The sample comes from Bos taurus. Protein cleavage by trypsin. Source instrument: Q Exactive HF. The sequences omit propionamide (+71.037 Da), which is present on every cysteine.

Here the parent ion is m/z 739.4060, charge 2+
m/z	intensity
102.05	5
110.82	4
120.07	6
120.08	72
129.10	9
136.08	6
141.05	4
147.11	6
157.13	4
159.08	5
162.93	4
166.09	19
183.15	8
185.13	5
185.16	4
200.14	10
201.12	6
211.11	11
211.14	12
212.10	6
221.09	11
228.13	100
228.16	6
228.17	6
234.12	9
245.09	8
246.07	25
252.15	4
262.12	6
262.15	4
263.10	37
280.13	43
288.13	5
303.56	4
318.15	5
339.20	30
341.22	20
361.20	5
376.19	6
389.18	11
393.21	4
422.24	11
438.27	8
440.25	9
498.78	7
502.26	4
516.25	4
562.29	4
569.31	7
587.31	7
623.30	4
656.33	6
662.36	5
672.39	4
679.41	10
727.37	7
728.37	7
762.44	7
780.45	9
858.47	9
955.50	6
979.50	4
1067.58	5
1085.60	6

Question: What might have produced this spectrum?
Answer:
* INLPIQTFSALNF (very high)

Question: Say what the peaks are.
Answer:
mz,ion
120.08,imm F
157.13,AL-28 internal
159.08,SA internal
166.09,y1
183.15,LP-28 internal
185.13,AL internal
200.14,a2
211.11,b2-17
211.14,LP internal
228.13,b2
262.12,y2-18
263.10,y2-17
280.13,y2
339.20,PIQ internal
341.22,b3
376.19,y3-17
393.21,y3
438.27,b4
440.25,PIQT internal
679.41,b6
762.44,b7-18
780.45,b7
1067.58,b10-18
1085.60,b10